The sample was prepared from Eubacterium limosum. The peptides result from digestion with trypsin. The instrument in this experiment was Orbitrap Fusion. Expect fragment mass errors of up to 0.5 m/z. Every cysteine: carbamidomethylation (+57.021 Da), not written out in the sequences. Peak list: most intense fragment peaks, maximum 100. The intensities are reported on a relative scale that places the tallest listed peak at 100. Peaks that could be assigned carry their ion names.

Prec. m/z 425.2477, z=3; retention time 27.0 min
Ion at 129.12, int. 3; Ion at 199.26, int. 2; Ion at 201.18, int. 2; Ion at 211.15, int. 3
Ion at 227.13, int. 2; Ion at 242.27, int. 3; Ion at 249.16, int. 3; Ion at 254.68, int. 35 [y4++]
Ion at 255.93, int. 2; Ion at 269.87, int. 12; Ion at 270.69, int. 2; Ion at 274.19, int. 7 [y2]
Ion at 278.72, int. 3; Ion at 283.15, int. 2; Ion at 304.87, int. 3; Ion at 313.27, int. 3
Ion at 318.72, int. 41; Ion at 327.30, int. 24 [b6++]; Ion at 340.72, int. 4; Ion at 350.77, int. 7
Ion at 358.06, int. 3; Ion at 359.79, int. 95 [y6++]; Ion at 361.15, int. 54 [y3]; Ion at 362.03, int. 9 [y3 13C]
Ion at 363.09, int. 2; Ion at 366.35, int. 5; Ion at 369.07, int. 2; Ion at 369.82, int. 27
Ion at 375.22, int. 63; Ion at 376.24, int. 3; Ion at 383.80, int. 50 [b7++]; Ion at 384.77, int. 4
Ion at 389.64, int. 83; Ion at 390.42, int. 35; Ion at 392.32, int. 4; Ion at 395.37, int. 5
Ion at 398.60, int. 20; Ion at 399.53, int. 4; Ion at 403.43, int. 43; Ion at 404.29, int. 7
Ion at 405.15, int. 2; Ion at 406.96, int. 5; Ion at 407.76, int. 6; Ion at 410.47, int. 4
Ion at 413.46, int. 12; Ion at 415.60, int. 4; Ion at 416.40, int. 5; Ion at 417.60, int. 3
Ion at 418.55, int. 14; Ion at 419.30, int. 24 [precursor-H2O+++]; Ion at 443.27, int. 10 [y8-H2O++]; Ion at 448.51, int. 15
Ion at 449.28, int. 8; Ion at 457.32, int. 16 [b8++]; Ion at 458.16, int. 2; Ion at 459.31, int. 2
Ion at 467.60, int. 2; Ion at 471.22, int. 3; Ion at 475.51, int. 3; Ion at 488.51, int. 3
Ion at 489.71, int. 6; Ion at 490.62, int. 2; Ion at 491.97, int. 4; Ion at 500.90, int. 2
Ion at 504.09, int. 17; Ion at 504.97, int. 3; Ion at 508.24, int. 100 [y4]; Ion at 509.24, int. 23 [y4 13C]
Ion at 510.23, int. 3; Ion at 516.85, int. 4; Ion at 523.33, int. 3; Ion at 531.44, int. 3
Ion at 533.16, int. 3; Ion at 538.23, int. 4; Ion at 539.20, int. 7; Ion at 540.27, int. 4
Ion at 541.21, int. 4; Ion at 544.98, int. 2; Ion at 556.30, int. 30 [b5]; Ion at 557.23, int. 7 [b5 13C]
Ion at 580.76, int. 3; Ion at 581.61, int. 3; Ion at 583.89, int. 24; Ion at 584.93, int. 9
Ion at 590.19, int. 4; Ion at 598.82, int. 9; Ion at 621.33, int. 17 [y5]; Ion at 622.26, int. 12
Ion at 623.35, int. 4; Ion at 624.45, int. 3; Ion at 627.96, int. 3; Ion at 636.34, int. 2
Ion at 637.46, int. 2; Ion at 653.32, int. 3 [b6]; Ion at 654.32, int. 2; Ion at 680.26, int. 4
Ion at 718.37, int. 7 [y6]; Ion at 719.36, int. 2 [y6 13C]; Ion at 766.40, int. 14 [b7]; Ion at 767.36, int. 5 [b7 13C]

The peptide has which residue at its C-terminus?
Arginine, written R.

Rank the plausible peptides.
LKENAPLFSVR
Probability: 99%

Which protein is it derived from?
Glycerol dehydratase (B2M23_06155, A0AAC9QSM3), residues 80 to 90.